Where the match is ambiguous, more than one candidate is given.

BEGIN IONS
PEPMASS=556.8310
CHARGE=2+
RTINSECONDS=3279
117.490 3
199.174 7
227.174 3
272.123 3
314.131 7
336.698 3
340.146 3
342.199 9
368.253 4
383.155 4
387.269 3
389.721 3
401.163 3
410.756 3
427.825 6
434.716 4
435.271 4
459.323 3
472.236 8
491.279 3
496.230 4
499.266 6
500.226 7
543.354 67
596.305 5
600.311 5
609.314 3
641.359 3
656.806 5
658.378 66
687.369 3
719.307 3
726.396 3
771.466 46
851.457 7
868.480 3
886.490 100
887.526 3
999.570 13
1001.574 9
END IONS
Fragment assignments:
387.269  y3
543.354  y5
658.378  y6
771.466  y7
886.490  y8
999.570  y9
227.174  b2
342.199  b3
726.396  b7
641.359  y6-NH3
868.480  y8-H2O
491.279  y9-H2O 2+
609.314  b6-H2O
272.123  DGV internal
401.163  DIDG internal
Peptide: LLDIDGVLVR (confident, 99%)
Formula: C50H89N13O15
Calculated mass: 1111.6601 Da
Error: -11.4 ppm
Matched intensity: 73%
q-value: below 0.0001
Neutral mass: 1111.647 Da
Specificity: one end was not made by the enzyme
Residues whose order the peaks leave open: G6-V7, L8-R10

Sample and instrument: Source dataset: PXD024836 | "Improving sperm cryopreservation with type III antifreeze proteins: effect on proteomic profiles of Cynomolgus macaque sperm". The sample: organism: Macaca fascicularis; material: sperm. The proteins were cleaved with trypsin. For these measurements the instrument was timsTOF Pro.